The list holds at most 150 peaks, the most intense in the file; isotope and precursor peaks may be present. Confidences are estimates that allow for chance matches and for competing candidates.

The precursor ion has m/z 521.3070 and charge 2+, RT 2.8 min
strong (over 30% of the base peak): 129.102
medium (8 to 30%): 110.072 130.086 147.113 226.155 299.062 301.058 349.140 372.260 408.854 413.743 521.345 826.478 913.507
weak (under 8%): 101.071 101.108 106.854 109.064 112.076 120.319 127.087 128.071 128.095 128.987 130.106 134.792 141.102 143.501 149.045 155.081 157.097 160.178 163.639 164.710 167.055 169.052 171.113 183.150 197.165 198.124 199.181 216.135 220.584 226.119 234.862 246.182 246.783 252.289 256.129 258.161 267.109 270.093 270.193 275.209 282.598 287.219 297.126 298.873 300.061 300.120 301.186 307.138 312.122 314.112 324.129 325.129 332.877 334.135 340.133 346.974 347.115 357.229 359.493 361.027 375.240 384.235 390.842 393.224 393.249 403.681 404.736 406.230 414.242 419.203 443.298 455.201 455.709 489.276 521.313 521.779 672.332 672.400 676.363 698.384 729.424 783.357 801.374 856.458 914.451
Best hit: KSPGTQAPKK (99%)
PTMs: none | Theoretical neutral mass: 1040.5978 Da | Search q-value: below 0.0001 | Protein: Nucleolar and coiled-body phosphoprotein 1 (Nolc1, E9Q5C9) | Residues the ladder does not order: T5-Q6
Annotation: 101.071 -> immonium Q, 101.108 -> a1, 129.102 -> y1-H2O, 130.086 -> y1-NH3, 130.106 -> y1-H2O M+1, 147.113 -> y1, 198.124 -> b2-H2O, 216.135 -> b2, 256.129 -> int. PGT, 275.209 -> y2, 372.260 -> y3, 404.736 -> y8-H2O++, 413.743 -> y8++, 414.242 -> y8++ M+1, 443.298 -> y4, 672.400 -> y6, 729.424 -> y7, 826.478 -> y8, 913.507 -> y9

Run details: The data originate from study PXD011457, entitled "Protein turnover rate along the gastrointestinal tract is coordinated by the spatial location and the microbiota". Origin (species): Mus musculus. The sample: fraction: SAX fraction pH 11. Digestion enzyme: trypsin. The fragments were produced by HCD.